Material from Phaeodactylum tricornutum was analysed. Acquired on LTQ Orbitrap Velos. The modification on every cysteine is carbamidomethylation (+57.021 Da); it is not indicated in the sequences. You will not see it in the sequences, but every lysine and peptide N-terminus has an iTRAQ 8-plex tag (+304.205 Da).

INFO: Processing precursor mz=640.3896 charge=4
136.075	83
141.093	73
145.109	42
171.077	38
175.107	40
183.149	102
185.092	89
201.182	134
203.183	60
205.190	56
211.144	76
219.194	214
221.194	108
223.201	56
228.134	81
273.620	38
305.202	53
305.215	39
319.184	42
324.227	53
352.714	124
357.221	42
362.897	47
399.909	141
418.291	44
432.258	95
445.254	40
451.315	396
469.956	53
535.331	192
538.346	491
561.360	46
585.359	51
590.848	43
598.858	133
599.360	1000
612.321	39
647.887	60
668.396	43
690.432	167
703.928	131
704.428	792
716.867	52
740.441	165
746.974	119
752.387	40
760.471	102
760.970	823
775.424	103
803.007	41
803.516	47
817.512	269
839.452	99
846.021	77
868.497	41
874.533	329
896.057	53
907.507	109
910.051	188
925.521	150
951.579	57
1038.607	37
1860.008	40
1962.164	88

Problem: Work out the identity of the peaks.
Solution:
183.149	PL-CO internal
211.144	PL internal
228.134	IGG internal
305.215	cleaved tag
324.227	PLL internal
451.315	y1
535.331	b4(2+)
538.346	y2
561.360	KQ internal
590.848	b5-NH3(2+)
599.360	b5(2+)
647.887	b6(2+)
704.428	b7(2+)
740.441	y4
760.970	b8(2+)
817.512	b9(2+)
846.021	b10(2+)
868.497	y6
874.533	b11(2+)
907.507	y7-H2O
910.051	b12(2+)
925.521	y7
1038.607	y8

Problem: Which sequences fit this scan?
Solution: QGFKQPLLIGGATTSK, 99%

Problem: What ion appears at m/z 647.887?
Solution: m/z: 647.887 | Ion: b6(2+) | Description: the first 6 residues (QGFKQP), charge 2+

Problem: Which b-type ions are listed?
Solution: b4, b5, b6, b7, b8, b9, b10, b11 and b12.

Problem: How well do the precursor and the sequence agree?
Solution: The expected m/z is 640.3913, making the error -2.6 ppm.